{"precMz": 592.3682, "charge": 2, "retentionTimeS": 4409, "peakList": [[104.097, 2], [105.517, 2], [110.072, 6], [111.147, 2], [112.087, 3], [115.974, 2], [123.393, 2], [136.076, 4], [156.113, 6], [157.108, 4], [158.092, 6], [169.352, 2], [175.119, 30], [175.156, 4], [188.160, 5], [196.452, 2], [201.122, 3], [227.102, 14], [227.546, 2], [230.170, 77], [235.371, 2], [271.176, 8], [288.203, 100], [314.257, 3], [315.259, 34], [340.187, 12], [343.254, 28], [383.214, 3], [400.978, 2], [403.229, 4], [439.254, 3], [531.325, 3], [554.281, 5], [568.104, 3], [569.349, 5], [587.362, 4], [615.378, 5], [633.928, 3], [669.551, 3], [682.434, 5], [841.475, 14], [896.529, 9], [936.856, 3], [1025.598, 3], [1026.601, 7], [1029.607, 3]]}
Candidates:
1. [TMT6plex]-IPELVDLR - firm, 99%
Theoretical neutral mass: 1182.7175 Da
Explained intensity: 81%
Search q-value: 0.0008
Protein match: Acyl-CoA synthetase long chain family member 1 (G1SPB6)
Position in protein: 12-19
Protein's organism: Oryctolagus cuniculus
Measured neutral mass: 1182.722 Da
Residues whose order the peaks leave open: P2-E3
Peak identities: 175.119 -> y1 | 288.203 -> y2 | 403.229 -> y3 | 615.378 -> y5 | 841.475 -> y7 | 343.254 -> b1 | 569.349 -> b3 | 682.434 -> b4 | 896.529 -> b6 | 157.108 -> y1-H2O | 158.092 -> y1-NH3 | 271.176 -> y2-NH3 | 315.259 -> a1 | 227.102 -> internal PE | 340.187 -> internal PEL | 439.254 -> internal PELV | 554.281 -> internal PELVD | 112.087 -> imm R-NH3 | 230.170 -> whole tag

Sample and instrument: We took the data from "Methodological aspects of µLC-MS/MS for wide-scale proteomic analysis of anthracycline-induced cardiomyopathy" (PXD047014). Sample origin: Oryctolagus cuniculus. Sample conditions: strain: New Zealand White; material: left ventricular myocardium; tmt channels: daunorubicin-treated and saline control, 3 animals each. Proteins were cut into peptides with trypsin. Tandem mass spectra were obtained on Q Exactive by means of HCD fragmentation.